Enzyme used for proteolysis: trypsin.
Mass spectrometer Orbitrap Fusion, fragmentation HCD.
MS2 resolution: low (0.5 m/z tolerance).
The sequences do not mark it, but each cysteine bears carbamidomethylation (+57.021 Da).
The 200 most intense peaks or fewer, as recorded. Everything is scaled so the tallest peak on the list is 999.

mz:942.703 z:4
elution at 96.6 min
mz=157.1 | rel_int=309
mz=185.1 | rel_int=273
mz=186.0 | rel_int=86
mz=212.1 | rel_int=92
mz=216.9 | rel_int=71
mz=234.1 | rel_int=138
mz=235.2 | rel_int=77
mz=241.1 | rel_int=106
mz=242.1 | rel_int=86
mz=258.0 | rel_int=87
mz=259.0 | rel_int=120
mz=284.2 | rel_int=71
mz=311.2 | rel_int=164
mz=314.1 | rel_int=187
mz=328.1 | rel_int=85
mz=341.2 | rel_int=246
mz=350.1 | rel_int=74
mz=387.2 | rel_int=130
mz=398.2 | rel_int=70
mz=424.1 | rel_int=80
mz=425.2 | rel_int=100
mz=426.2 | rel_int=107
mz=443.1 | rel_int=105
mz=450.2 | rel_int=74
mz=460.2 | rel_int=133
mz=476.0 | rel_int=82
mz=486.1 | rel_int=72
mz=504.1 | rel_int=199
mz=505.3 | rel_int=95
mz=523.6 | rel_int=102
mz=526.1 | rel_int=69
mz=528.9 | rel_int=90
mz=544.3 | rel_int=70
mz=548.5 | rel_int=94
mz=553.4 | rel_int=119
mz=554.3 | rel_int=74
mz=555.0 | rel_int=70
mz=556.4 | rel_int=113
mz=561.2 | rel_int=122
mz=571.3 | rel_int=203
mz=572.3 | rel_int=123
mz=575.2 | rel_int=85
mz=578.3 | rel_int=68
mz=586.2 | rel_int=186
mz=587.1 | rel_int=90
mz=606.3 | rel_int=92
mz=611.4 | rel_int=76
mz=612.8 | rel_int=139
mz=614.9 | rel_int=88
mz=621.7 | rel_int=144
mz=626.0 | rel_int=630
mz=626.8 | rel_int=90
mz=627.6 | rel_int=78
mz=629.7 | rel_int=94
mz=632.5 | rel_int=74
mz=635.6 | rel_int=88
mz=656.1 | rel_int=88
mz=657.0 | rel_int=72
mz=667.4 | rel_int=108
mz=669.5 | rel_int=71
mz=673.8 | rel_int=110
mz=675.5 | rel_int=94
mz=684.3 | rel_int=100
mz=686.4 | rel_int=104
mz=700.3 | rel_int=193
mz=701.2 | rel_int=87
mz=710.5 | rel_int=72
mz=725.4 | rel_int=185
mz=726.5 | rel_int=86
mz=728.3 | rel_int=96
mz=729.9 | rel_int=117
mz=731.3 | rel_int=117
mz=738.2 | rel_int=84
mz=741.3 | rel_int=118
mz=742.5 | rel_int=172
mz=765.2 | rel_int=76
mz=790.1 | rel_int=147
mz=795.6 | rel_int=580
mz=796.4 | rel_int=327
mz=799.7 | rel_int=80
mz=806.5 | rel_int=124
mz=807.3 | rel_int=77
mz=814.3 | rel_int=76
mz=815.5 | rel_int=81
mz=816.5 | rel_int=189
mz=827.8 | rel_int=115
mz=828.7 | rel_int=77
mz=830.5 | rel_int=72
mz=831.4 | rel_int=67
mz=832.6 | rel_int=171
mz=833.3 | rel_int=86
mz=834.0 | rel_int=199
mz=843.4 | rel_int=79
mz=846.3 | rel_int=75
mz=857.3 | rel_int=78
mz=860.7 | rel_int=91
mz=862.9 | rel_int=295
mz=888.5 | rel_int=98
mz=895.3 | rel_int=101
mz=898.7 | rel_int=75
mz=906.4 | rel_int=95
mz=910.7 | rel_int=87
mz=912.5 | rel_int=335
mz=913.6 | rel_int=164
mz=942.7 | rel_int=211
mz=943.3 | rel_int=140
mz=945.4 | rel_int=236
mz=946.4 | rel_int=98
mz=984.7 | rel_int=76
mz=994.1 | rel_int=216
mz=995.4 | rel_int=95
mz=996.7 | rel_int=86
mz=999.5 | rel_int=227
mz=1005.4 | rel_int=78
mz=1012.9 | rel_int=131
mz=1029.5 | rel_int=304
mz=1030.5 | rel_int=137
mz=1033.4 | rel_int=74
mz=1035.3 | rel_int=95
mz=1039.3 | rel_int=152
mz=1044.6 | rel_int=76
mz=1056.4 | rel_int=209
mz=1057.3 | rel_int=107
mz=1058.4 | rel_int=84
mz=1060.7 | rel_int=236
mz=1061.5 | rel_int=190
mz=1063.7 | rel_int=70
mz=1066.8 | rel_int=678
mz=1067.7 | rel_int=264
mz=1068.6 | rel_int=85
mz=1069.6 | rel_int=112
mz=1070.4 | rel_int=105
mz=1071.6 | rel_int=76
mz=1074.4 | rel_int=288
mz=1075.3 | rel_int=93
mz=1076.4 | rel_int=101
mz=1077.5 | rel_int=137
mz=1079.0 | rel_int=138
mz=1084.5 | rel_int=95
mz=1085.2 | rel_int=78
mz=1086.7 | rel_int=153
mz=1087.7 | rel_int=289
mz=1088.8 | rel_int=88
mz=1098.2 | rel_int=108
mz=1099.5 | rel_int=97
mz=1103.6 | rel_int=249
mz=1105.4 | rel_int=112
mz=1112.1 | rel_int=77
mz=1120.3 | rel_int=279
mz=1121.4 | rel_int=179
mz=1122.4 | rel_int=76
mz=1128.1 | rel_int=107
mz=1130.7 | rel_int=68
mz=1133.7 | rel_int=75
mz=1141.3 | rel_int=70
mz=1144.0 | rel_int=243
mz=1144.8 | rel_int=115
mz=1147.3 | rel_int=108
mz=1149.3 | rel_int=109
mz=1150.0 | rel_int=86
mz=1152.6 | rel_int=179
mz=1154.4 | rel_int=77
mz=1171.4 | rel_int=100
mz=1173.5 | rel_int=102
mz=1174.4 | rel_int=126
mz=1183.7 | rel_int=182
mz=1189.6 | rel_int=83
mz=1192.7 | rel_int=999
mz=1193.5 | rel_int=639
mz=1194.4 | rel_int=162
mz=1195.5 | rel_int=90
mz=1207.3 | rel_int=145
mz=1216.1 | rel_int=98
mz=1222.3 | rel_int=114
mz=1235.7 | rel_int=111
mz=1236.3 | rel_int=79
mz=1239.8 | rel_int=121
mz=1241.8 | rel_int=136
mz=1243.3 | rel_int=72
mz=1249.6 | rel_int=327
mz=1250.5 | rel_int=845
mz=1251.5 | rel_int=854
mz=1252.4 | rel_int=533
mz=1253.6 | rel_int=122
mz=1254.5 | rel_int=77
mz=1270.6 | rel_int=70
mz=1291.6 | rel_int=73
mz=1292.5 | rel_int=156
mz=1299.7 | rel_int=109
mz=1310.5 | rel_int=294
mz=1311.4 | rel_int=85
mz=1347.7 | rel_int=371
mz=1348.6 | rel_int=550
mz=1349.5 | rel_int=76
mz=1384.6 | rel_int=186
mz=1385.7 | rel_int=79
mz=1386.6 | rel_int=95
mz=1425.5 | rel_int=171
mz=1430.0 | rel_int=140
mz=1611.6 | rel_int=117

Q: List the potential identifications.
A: LAEEQPDKYPVNPNDAYVLGMLHDIGYQFTDSK
Conf.: high, 99%

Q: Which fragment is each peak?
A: 1192.7 -> y21++ | 1066.8 -> y28+++ | 795.6 -> y21+++ | 1347.7 -> y24++ | 912.5 -> y16++ | 1249.6 -> y22++ | 157.1 -> a2 | 1029.5 -> y18++ | 1310.5 -> y11 | 1074.4 -> b9 | 185.1 -> b2 | 1144.0 -> y20++ | 945.4 -> y8 | 994.1 -> y17++ | 571.3 -> b5 | 314.1 -> b3 | 1384.6 -> b12 | 725.4 -> y6 | 234.1 -> y2 | 1079.0 -> b19++ | 1611.6 -> y14 | 443.1 -> b4 | 1173.5 -> y10 | 425.2 -> b4-H2O | 1171.4 -> b10 | 946.4 -> y8 iso1 | 888.5 -> y7 | 1075.3 -> b9 iso1 | 726.5 -> y6 iso1 | 1311.4 -> y11 iso1 | 1385.7 -> b12 iso1 | 765.2 -> b7-H2O | 450.2 -> y4 | 1270.6 -> b11